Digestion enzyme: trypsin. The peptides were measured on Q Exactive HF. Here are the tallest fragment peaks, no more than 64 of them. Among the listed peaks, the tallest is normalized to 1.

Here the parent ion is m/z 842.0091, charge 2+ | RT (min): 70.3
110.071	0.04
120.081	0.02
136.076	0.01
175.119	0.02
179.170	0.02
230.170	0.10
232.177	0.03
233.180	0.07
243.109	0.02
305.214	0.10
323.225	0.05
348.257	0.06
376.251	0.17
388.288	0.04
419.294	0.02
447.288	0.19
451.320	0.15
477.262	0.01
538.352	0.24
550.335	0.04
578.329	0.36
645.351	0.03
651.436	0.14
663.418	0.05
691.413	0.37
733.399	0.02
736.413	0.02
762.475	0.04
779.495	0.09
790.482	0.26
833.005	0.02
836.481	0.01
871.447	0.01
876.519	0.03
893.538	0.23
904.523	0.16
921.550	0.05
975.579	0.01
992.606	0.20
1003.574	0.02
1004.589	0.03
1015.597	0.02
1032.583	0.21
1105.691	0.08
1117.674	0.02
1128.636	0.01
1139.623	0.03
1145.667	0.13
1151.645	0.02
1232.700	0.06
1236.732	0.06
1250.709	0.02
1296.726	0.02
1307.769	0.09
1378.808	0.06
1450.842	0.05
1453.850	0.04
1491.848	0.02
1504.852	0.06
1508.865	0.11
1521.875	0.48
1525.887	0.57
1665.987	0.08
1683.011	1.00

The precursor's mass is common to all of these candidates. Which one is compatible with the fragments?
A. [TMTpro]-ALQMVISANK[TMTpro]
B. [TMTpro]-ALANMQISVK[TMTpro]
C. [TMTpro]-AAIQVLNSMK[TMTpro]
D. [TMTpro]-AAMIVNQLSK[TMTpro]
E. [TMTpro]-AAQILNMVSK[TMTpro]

Answer: D, [TMTpro]-AAMIVNQLSK[TMTpro].

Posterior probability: 99%
Fragment assignments: 451.320 [y1], 538.352 [y2], 651.436 [y3], 779.495 [y4], 893.538 [y5], 992.606 [y6], 1105.691 [y7], 1236.732 [y8], 1307.769 [y9], 376.251 [b1], 447.288 [b2], 578.329 [b3], 691.413 [b4], 790.482 [b5], 904.523 [b6], 1032.583 [b7], 1145.667 [b8], 1232.700 [b9], 762.475 [y4-NH3], 876.519 [y5-NH3], 975.579 [y6-NH3], 1128.636 [b8-NH3], 348.257 [a1], 419.294 [a2], 550.335 [a3], 663.418 [a4], 1004.589 [a7], 1117.674 [a8], 833.005 [precursor-H2O^2], 1683.011 [precursor], 243.109 [NQ internal], 305.214 [whole tag]